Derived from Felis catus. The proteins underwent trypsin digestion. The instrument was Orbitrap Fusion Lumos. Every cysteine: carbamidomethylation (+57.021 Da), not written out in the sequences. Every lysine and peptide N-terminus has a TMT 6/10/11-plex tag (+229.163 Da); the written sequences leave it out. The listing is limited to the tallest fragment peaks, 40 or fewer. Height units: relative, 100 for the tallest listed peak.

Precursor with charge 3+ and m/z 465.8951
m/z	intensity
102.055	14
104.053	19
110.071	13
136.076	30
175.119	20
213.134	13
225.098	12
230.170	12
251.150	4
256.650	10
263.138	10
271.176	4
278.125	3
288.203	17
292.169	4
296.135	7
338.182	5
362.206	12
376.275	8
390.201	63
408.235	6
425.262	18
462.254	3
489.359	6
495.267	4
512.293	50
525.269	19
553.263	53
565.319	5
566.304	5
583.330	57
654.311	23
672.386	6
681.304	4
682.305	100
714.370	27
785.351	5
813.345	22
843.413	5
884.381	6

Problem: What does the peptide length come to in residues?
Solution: 9 amino acid residues.

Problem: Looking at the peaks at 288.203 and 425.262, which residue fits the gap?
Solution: That is a gap of 137.059, so it matches histidine (H) (residue mass 137.059).

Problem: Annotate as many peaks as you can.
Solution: {"E immonium": 102.055, "M immonium": 104.053, "H immonium": 110.071, "Y immonium": 136.076, "y1": 175.119, "y3++": 213.134, "internal SH": 225.098, "tag ion": 230.170, "internal HL": 251.150, "y4++": 256.650, "y2-NH3": 271.176, "internal ASH-H2O": 278.125, "y2": 288.203, "y5++": 292.169, "internal ASH": 296.135, "internal SHL": 338.182, "a1": 362.206, "b1": 390.201, "y3-NH3": 408.235, "y3": 425.262, "y4-NH3": 495.267, "y4": 512.293, "a2": 525.269, "b2": 553.263, "y5-H2O": 565.319, "y5-NH3": 566.304, "y5": 583.330, "a3": 654.311, "b3": 682.305, "y6": 714.370, "a4": 785.351, "b4": 813.345, "y7": 843.413, "b5": 884.381}

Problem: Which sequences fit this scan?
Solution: CYEMASHLR
Estimated probability: 99%
Not ruled out: none in contention

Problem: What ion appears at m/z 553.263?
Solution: The peak at m/z 553.263 is b2: the first 2 residues (CY), charge 1+.

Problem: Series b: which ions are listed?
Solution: b1, b2, b3, b4 and b5.